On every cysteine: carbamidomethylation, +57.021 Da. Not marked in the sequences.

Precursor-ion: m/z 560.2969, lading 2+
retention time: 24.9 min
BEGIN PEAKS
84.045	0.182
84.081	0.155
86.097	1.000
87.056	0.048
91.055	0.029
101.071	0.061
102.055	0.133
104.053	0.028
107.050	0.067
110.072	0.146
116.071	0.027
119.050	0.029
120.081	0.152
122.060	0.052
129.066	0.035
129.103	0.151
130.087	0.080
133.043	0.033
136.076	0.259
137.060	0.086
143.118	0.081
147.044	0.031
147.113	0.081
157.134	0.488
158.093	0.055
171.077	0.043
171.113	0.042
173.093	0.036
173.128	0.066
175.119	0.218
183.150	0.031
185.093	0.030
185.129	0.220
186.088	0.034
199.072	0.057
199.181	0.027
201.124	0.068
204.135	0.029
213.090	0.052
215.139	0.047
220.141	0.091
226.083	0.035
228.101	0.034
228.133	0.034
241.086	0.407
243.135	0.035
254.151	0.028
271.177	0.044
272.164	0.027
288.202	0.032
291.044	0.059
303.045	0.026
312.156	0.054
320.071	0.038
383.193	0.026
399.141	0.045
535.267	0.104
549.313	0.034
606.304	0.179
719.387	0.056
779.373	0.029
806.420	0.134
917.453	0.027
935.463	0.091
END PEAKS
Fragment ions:
- immonium E-H2O, 84.045
- immonium L/I, 86.097
- immonium E, 102.055
- immonium C(cam), 133.043
- a2+, 157.134
- y1-NH3+, 158.093
- int. SL-CO, 173.128
- y1+, 175.119
- b2+, 185.129
- int. SL, 201.124
- int. LE-CO, 215.139
- int. LE, 243.135
- y2-NH3+, 271.177
- y2+, 288.202
- b4-H2O+, 383.193
- y4+, 535.267
- y5+, 606.304
- y6+, 719.387
- y7+, 806.420
- y8-H2O+, 917.453
- y8+, 935.463
Best hit: ALESLASCLR
Confidence: 99%
Mods: only the fixed ones | Monoisotopic mass: 1118.5754 Da | Matched intensity: 53% | Bond coverage: 7 of 9 | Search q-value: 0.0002 | Protein's organism: Saccharomyces cerevisiae | Neutral mass: 1118.579 Da

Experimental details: The material is from Saccharomyces cerevisiae. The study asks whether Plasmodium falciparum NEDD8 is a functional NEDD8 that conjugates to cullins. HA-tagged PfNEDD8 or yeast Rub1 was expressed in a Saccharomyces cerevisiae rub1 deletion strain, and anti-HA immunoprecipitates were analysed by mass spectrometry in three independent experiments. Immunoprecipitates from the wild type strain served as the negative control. Digestion protease: trypsin. Mass spectrometer: Q Exactive HF. Fragmentation method: HCD.